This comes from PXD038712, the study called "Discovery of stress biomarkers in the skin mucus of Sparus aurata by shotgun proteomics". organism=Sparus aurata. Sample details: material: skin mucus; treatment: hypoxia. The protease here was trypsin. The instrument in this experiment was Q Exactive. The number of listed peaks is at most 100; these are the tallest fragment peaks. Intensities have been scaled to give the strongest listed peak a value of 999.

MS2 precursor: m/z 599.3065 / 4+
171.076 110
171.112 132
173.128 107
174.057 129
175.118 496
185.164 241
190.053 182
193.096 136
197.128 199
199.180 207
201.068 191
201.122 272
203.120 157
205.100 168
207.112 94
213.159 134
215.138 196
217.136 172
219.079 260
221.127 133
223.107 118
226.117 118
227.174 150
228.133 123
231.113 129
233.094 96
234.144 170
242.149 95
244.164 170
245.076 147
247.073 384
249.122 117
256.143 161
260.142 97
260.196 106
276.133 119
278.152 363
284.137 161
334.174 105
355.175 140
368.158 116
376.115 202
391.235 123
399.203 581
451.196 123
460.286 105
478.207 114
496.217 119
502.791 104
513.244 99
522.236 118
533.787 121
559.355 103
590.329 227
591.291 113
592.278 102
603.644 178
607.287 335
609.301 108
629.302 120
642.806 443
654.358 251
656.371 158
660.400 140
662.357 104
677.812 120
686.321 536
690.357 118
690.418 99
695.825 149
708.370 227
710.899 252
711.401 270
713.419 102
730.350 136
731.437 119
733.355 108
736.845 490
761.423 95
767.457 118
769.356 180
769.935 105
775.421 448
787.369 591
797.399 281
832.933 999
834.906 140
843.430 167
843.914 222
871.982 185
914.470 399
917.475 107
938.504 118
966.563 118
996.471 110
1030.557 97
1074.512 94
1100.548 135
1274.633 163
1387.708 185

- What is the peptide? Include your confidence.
  QFGYIVLTTSAGIMDHEEARR
Posterior probability: 90%
Other candidates: none close

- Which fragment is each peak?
  175.12  y1+
242.15  internal AGI
276.13  b2+
334.17  internal GYI
368.16  internal FGY
399.20  y6++
478.21  b4-H2O+
496.22  b4+
522.24  y8++
591.29  b5-H2O+
592.28  b5-NH3+
607.29  y10++
609.30  b5+
642.81  y11++
677.81  y12-NH3++
686.32  y12++
690.36  b6-H2O+
708.37  b6+
736.85  y13++
787.37  y14++
797.40  y6+
834.91  y15-H2O++
843.91  y15++

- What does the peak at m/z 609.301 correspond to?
  It is b5+ at m/z 609.301: the first 5 residues (QFGYI), charge 1+.

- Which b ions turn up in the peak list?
  b2, b4, b5 and b6.

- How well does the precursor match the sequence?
  We calculate m/z 599.3022, so the error is +7.1 ppm.

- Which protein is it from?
  Small ribosomal subunit protein uS8 (RPS15A, A0A671U874), residues 170 to 190.